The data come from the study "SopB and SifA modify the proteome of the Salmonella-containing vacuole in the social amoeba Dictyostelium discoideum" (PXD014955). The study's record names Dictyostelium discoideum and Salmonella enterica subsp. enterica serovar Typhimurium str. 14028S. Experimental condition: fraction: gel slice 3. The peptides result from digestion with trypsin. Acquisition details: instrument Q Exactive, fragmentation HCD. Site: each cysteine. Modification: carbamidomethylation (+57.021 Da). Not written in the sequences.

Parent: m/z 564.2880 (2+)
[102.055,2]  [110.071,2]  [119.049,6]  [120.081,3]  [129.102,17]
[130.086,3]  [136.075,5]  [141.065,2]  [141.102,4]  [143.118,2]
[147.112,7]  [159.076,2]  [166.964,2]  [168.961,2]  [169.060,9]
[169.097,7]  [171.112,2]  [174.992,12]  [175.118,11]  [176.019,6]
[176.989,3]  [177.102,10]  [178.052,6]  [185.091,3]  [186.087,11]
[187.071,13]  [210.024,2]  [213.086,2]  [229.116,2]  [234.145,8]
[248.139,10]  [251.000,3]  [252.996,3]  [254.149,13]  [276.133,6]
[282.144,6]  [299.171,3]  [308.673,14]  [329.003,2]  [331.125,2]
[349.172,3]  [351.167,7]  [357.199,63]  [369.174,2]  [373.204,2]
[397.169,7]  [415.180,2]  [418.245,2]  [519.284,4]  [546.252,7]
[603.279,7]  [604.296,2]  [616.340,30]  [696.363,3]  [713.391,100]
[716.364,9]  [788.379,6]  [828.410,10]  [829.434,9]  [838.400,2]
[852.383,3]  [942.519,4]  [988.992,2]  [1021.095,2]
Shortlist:
1) EGIDPPTATAR (prob. 99%)
Modifications: none; Molecular formula: C47H78N14O18; Precursor mass error: -0.4 ppm; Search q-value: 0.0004; Protein's organism: Dictyostelium discoideum; Measured neutral mass: 1126.561 Da; Order not shown by the fragments: E1-G2, I3-D4, T7-A10
What each peak is: [(102.06, "a1"), (143.12, "int. GI-CO"), (159.08, "a2"), (169.06, "b2-H2O"), (171.11, "int. GI"), (175.12, "y1"), (185.09, "int. DP-CO"), (187.07, "b2"), (213.09, "int. DP"), (229.12, "int. ID"), (282.14, "b3-H2O"), (308.67, "y6(2+)"), (357.20, "y7(2+)"), (397.17, "b4-H2O"), (415.18, "b4"), (519.28, "y5"), (616.34, "y6"), (696.36, "y7-NH3"), (713.39, "y7")]